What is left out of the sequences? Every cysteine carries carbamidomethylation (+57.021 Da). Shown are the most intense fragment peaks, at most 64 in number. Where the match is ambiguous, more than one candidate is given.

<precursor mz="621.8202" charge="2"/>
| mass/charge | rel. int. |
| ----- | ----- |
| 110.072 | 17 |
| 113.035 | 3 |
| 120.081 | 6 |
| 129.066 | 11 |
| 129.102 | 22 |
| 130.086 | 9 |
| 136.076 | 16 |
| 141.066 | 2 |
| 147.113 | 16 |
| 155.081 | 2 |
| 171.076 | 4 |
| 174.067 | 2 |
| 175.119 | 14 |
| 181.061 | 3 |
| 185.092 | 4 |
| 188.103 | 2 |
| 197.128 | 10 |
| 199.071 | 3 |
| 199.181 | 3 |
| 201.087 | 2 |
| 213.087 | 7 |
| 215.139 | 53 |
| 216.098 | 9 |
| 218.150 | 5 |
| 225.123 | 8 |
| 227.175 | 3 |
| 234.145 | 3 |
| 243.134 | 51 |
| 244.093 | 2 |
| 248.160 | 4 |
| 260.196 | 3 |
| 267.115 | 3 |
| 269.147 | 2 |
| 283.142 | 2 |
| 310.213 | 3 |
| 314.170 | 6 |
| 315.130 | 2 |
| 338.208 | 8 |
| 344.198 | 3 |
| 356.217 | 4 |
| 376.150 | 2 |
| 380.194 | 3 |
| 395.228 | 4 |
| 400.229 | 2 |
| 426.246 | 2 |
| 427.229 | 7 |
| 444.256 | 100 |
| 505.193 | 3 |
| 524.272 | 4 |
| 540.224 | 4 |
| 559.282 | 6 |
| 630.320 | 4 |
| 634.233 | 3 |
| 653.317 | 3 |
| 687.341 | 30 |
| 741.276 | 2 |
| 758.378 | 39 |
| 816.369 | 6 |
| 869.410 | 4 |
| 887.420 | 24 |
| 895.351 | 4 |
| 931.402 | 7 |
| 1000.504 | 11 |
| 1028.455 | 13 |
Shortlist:
#1 ELLEAGADPTAR	99%
Precursor mass error: +0.5 ppm
Matched intensity: 65%
Source protein: Caseinolytic peptidase B protein homolog isoform X1 (LOC118263359, A0A2H1WSK3)
Residues whose order the peaks leave open: E1-L2, P9-A11
Fragment annotation:
129.066 int AG
175.119 y1
185.092 int DP-CO
199.181 int LL-CO
201.087 int EA
213.087 int DP
215.139 a2
225.123 b2-H2O
227.175 int LL
243.134 b2
244.093 int GAD
314.170 int LEA
315.130 int AGAD
338.208 b3-H2O
356.217 b3
426.246 y4-H2O
427.229 y4-NH3
444.256 y4
559.282 y5
630.320 y6
687.341 y7
758.378 y8
869.410 y9-H2O
887.420 y9
1000.504 y10

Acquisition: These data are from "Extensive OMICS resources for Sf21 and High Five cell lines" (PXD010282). Species listed for the study: Spodoptera frugiperda and Trichoplusia ni. The sample: strain: Sf21; material: cells; extract: tryptic peptides, high pH reversed-phase prefractionated; method: MaxQuant Andromeda peak list, HCD FTMS. The digesting enzyme was trypsin. The software merged each recognised isotope cluster into one peak at charge 1.